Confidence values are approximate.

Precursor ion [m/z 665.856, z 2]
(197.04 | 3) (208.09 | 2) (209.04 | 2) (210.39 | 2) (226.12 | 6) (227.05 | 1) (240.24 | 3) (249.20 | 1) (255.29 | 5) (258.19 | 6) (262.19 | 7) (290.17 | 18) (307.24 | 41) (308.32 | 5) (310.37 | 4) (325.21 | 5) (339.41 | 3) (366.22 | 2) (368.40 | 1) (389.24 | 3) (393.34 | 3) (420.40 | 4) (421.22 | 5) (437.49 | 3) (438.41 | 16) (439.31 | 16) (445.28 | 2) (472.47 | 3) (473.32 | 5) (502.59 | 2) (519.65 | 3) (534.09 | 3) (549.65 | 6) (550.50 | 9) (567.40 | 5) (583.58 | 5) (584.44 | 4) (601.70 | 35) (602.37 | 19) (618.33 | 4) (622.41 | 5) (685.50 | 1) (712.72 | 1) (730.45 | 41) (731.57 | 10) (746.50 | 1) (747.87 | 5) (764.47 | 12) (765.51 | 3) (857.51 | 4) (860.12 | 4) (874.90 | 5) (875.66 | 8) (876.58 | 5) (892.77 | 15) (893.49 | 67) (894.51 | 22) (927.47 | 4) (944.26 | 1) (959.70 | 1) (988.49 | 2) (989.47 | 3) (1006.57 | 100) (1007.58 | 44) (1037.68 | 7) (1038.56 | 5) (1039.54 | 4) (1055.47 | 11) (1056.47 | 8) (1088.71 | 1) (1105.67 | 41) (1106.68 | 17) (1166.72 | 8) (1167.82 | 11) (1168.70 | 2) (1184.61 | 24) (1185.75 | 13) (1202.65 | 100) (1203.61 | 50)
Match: KPVIYYQYEK (very high, 99%)
Modified residues: none; Calculated mass: 1329.6969 Da; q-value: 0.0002; Order not shown by the fragments: Y8-E9
Fragment annotation: 226.12 [b2], 258.19 [y2-H2O], 307.24 [b3-H2O], 325.21 [b3], 420.40 [b4-H2O], 438.41 [b4], 439.31 [y3], 567.40 [y4], 583.58 [b5-H2O], 730.45 [y5], 731.57 [y5 iso1], 746.50 [b6-H2O], 764.47 [b6], 765.51 [b6 iso1], 892.77 [b7], 893.49 [y6], 894.51 [y6 iso1], 989.47 [y7-NH3], 1006.57 [y7], 1007.58 [y7 iso1], 1037.68 [b8-H2O], 1105.67 [y8], 1106.68 [y8 iso1], 1166.72 [b9-H2O], 1184.61 [b9], 1185.75 [b9 iso1], 1202.65 [y9], 1203.61 [y9 iso1]

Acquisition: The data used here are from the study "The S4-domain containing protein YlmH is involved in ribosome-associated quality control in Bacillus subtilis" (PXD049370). Sample origin: Bacillus subtilis subsp. subtilis str. 168. The study looks for new ribosome rescue factors in Bacillus subtilis and identifies YlmH as a ribosome-associated quality control factor. Proteomics of anti-FLAG pull-downs (YlmH-FLAG, other tagged proteins and an untagged control) confirmed that YlmH co-purifies with 50S ribosomal subunit proteins. Sample details: strain: 168; material: cells; medium: LB; extract: anti-FLAG affinity pull-down, in-gel tryptic digest. Cleaved with trypsin. The instrument in this experiment was Q Exactive Plus. Fragment m/z values are accurate only to about 0.5.